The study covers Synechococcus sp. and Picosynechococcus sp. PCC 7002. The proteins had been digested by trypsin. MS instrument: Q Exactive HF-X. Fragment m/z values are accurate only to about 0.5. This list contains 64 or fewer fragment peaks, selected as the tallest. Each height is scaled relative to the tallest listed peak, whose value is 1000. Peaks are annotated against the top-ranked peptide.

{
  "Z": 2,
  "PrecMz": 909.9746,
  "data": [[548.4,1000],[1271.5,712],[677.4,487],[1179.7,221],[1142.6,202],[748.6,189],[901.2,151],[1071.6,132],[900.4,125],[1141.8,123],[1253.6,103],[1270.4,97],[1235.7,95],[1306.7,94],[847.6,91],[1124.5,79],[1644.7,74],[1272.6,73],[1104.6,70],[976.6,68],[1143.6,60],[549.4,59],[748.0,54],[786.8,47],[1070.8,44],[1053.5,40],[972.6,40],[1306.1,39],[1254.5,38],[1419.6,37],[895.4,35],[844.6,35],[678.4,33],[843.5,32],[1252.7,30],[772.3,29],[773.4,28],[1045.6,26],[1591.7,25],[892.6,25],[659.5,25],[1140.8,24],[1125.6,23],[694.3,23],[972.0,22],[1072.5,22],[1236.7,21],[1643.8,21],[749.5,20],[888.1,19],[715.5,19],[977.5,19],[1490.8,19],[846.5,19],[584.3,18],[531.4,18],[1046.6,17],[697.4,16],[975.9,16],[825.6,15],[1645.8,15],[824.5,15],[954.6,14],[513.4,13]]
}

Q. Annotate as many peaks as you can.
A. {"b5": 513.4, "y4": 548.4, "y4 M+1": 549.4, "y5-H2O": 659.5, "y5": 677.4, "y5 M+1": 678.4, "b7-H2O": 697.4, "y6": 748.6, "y6 M+1": 749.5, "b8": 843.5, "y7": 847.6, "prec-H2O++": 901.2, "b9": 972.6, "y8": 976.6, "y8 M+1": 977.5, "b10-H2O": 1053.5, "b10": 1071.6, "b10 M+1": 1072.5, "y9": 1104.6, "b11": 1142.6, "b11 M+1": 1143.6, "y10": 1235.7, "y10 M+1": 1236.7, "b12-H2O": 1253.6, "b12-H2O M+1": 1254.5, "b12": 1271.5, "b12 M+1": 1272.6, "y11": 1306.7}

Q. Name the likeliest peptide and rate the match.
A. {"VQTAIAMQEVAEPYIR": "confident, 99%"}

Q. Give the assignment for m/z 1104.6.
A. m/z 1104.6 is labelled y9, which refers to the last 9 residues (QEVAEPYIR), charge 1+.